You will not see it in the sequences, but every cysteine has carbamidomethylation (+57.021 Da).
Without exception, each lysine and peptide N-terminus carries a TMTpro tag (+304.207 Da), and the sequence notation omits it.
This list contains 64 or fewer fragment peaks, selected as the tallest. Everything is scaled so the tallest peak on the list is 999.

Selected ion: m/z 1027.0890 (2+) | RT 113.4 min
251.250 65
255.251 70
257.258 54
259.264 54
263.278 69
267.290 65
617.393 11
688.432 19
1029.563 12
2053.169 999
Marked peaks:
* 617.393 = b3
* 2053.169 = precursor
Suggested sequence: VNVGNAVAAPVGEVTVPR
Conf.: low
Neutral mass: 2052.163 Da

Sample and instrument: The sample was obtained from Cricetulus griseus. Sample details: run type: fraction series; strain: CHO-K1 GS; material: cells; extract: tryptic peptides, high pH reversed-phase fraction; fraction: fraction 3. Protein cleavage by trypsin. Acquired on timsTOF Pro.